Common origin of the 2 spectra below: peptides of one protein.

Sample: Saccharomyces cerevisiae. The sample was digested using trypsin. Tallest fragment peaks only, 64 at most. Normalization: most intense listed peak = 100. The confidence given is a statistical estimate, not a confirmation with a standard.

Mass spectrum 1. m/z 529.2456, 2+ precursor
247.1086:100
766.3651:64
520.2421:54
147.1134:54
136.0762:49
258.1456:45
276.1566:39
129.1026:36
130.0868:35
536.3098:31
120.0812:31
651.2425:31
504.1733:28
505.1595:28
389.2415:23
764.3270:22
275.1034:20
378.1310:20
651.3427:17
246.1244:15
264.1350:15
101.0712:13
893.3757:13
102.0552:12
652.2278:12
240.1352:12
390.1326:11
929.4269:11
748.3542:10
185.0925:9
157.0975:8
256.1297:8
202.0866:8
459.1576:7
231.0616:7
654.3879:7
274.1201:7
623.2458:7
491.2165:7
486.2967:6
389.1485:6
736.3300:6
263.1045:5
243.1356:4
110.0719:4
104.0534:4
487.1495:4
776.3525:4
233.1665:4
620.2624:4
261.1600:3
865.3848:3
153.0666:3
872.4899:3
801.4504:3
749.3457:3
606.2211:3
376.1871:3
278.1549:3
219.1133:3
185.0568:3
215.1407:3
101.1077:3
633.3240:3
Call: QYDDFLEK
Confidence: 99%
Marked peaks: {"a1": 101.07, "immonium K": 101.11, "immonium E": 102.06, "immonium F": 120.08, "y1-H2O": 129.10, "y1-NH3": 130.09, "immonium Y": 136.08, "y1": 147.11, "LE-CO internal": 215.14, "DD internal": 231.06, "FL-CO internal": 233.17, "LE internal": 243.14, "y2-H2O": 258.15, "FL internal": 261.16, "DF internal": 263.10, "a2": 264.14, "b2-H2O": 274.12, "b2-NH3": 275.10, "y2": 276.16, "DFL internal": 376.19, "DDF internal": 378.13, "b3-H2O": 389.15, "y3": 389.24, "b3-NH3": 390.13, "DDFL internal": 491.22, "b4-H2O": 504.17, "b4-NH3": 505.16, "precursor-H2O^2+": 520.24, "y4": 536.31, "y5-H2O": 633.32, "b5-H2O": 651.24, "y5": 651.34, "b5-NH3": 652.23, "y6-H2O": 748.35, "y6-NH3": 749.35, "b6-H2O": 764.33, "y6": 766.37, "b7-H2O": 893.38, "y7": 929.43}

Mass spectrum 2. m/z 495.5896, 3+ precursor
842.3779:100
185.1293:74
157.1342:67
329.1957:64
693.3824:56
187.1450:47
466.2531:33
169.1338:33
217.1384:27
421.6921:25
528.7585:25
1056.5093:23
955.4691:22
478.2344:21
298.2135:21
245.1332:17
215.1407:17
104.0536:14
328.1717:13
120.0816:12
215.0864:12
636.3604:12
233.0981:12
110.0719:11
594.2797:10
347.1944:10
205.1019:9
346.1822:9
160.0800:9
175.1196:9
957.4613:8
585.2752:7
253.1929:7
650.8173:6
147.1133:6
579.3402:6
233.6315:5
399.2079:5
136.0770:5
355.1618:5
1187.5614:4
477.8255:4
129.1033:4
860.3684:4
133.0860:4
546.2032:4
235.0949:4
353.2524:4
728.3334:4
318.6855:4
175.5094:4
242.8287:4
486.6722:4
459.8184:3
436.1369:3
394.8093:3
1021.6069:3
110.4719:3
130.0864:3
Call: LALMTLC(mmts)GGIHPGR
Confidence: 99%
Marked peaks: {"immonium M": 104.05, "immonium H": 110.07, "a2": 157.13, "y1": 175.12, "b2": 185.13, "TL-CO internal": 187.15, "MT-CO internal": 205.10, "MT-H2O internal": 215.09, "TL internal": 215.14, "LM-CO internal": 217.14, "MT internal": 233.10, "y4^2+": 233.63, "LM internal": 245.13, "b3": 298.21, "y6^2+": 318.69, "LMT-H2O internal": 328.17, "y3": 329.20, "LMT internal": 346.18, "y7^2+": 347.19, "y8^2+": 421.69, "y4": 466.25, "y9^2+": 478.23, "y10^2+": 528.76, "y5": 579.34, "y11-H2O^2+": 585.28, "y11^2+": 594.28, "y6": 636.36, "y12^2+": 650.82, "y7": 693.38, "y8": 842.38, "y9": 955.47, "y10": 1056.51, "y11": 1187.56}

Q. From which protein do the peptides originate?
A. NAD-dependent malic enzyme, mitochondrial (MAE1, P36013).

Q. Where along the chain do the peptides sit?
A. LALMTLCGGIHPGR (260-273), QYDDFLEK (306-313).

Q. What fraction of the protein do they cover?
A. The sequence coverage is 22 of 669 residues, equal to 3%.